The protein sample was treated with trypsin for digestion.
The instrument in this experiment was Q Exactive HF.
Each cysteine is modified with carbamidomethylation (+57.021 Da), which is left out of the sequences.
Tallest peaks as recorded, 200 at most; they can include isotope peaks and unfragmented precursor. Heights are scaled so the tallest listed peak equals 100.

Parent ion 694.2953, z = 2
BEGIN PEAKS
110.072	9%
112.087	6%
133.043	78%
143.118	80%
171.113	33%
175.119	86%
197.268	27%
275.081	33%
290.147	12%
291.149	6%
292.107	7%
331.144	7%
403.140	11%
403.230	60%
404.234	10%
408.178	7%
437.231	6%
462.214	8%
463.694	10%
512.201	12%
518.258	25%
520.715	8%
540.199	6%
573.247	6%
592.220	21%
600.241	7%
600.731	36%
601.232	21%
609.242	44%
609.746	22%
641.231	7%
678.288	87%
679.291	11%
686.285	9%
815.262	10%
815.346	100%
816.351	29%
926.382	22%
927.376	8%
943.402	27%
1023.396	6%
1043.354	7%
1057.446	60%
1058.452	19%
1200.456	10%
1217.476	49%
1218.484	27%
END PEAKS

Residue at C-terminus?
Arginine [R].

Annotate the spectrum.
* 175.119 = y1
* 290.147 = y2
* 403.230 = y3
* 518.258 = y4
* 678.288 = y5
* 815.346 = y6
* 408.178 = y6(2+)
* 943.402 = y7
* 1057.446 = y8
* 1217.476 = y9
* 609.242 = y9(2+)
* 171.113 = b2
* 331.144 = b3
* 573.247 = b5
* 926.382 = y7-NH3
* 463.694 = y7-NH3(2+)
* 520.715 = y8-NH3(2+)
* 1200.456 = y9-NH3
* 600.241 = y9-H2O(2+)
* 600.731 = y9-NH3(2+)
* 143.118 = a2
* 275.081 = internal CN
* 403.140 = internal CNQ
* 540.199 = internal CNQH
* 110.072 = imm. H
* 112.087 = imm. R-NH3
* 133.043 = imm. C(cam)
* 404.234 = y3 iso1
* 601.232 = y9-NH3(2+) iso1
* 609.746 = y9(2+) iso1
* 679.291 = y5 iso1
* 816.351 = y6 iso1
* 1058.452 = y8 iso1
* 1218.484 = y9 iso1

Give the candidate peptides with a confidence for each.
AVCNQHCDIDR (99%)

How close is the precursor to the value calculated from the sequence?
The deviation from the calculated m/z of 694.2957 is -0.6 ppm.

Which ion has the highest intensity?
m/z 815.346 corresponds to y6, i.e. the last 6 residues (HCDIDR), charge 1+.

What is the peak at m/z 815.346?
The ion y6 gives the peak at m/z 815.346; it corresponds to the last 6 residues (HCDIDR), charge 1+.

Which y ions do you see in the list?
y1, y2, y3, y4, y5, y6, y7, y8 and y9.